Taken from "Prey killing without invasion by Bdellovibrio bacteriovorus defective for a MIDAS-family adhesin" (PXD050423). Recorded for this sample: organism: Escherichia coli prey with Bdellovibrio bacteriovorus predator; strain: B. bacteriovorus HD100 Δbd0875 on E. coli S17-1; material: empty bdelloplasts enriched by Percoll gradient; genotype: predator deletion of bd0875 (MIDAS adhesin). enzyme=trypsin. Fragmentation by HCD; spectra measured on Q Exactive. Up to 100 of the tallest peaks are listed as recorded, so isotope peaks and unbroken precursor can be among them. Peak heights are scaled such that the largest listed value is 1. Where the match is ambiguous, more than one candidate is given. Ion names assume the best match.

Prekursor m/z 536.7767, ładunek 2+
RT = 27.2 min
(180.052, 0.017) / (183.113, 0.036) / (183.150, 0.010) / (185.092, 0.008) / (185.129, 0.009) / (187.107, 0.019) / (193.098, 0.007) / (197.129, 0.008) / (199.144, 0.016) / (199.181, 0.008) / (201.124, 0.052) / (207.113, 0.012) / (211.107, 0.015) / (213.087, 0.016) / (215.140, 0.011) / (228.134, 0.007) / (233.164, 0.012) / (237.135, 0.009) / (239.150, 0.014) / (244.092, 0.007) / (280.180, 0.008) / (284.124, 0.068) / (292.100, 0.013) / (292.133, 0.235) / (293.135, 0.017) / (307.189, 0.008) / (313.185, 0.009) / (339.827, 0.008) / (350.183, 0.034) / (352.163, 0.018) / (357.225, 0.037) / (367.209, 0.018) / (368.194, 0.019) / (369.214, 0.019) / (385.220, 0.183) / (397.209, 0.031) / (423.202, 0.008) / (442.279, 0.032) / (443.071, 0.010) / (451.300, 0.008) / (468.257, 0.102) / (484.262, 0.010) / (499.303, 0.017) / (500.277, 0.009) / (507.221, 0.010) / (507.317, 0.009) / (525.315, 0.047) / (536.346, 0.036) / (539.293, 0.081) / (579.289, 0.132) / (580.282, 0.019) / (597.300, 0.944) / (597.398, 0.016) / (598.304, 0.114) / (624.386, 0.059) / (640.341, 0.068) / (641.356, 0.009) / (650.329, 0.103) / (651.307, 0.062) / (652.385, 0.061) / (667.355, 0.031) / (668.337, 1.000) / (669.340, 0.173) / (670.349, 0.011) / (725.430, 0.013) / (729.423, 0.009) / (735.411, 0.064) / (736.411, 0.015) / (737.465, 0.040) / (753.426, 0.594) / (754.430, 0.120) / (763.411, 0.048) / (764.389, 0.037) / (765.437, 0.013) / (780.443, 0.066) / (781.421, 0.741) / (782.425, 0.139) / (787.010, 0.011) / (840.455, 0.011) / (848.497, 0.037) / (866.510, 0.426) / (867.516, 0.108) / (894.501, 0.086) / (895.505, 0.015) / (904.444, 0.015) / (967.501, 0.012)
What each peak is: 292.133 is y2 +IC[Carbamidomethyl], 385.220 is b3 +EVR, 597.300 is b5 +PD, 668.337 is b6 +A, 781.421 is b7 +I, 894.501 is b8 +I, 211.107 is b2-H2O, 367.209 is b3-H2O, 368.194 is b3-NH3, 579.289 is b5-H2O, 650.329 is b6-H2O, 651.307 is b6-NH3, 763.411 is b7-H2O, 764.389 is b7-NH3, 201.124 is a2, 357.225 is a3, 640.341 is a6, 753.426 is a7, 866.510 is a8, 185.092 is internal PD-CO, 185.129 is internal AI, 213.087 is internal PD, 284.124 is internal PDA, 397.209 is internal PDAI, 468.257 is internal VRPD, 293.135 is y2 M+1, 598.304 is b5 M+1, 669.340 is b6 M+1, 670.349 is b6 M+2, 754.430 is a7 M+1, 782.425 is b7 M+1, 867.516 is a8 M+1, 895.505 is b8 M+1
Best candidate: EVRPDAIIC[Carbamidomethyl]
P(correct): 99%
PTMs: carbamidomethylation on C9
Calculated monoisotopic mass: 1071.5383 Da
Intensity explained: 84%
Bonds covered: 5 of 8
Cleavage: one end was not made by the enzyme
Order taken from the database: E1-R3, P4-D5